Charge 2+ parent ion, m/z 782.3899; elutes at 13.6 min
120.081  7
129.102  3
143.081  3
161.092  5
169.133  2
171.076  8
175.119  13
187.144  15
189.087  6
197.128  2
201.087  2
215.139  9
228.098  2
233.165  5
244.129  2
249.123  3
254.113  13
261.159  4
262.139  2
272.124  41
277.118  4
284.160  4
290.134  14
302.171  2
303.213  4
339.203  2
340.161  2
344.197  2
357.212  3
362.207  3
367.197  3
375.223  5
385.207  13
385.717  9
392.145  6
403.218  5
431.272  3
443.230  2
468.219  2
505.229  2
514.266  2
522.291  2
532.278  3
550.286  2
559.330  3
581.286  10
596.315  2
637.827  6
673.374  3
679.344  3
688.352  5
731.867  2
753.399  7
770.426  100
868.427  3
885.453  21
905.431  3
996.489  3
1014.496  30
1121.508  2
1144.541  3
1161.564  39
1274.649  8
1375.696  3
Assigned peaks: immonium F 120.081, a2+ 161.092, b2-H2O+ 171.076, y1+ 175.119, int. TL-CO 187.144, b2+ 189.087, int. TL-H2O 197.128, int. TL 215.139, int. LF-CO 233.165, int. FE-CO 249.123, int. LF 261.159, a3+ 262.139, b3-H2O+ 272.124, int. FE 277.118, int. STL-H2O 284.160, b3+ 290.134, int. STL 302.171, y2+ 303.213, int. PNQ 340.161, int. TLF-H2O 344.197, int. TLF 362.207, a4+ 375.223, b4-H2O+ 385.207, y6++ 385.717, int. FED 392.145, b4+ 403.218, y3+ 431.272, y7++ 443.230, int. PNQQ 468.219, int. LFED 505.229, a5+ 522.291, b5-H2O+ 532.278, b5+ 550.286, y4+ 559.330, y9++ 581.286, int. PNQQK 596.315, y10++ 637.827, y5+ 673.374, y11-H2O++ 679.344, y11++ 688.352, y12++ 731.867, y6-NH3+ 753.399, y6+ 770.426, y7-NH3+ 868.427, y7+ 885.453, y8-H2O+ 996.489, y8+ 1014.496, y9-NH3+ 1144.541, y9+ 1161.564, y10+ 1274.649, y11+ 1375.696
Assignment: TSTLFEDPNQQKR [0.99]
Formula: C66H106N20O24
Monoisotopic mass: 1562.7689 Da
Error: -2.3 ppm
Intensity explained: 92%
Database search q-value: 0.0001

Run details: Sample details: organism: SEM1b microbial consortium (Ruminiclostridium thermocellum, Coprothermobacter proteolyticus, Methanothermobacter thermautotrophicus and others); material: cells from culture; medium: spruce cellulose medium; time: 13 h. The protease here was trypsin. Instrument = Q Exactive; fragmentation = HCD.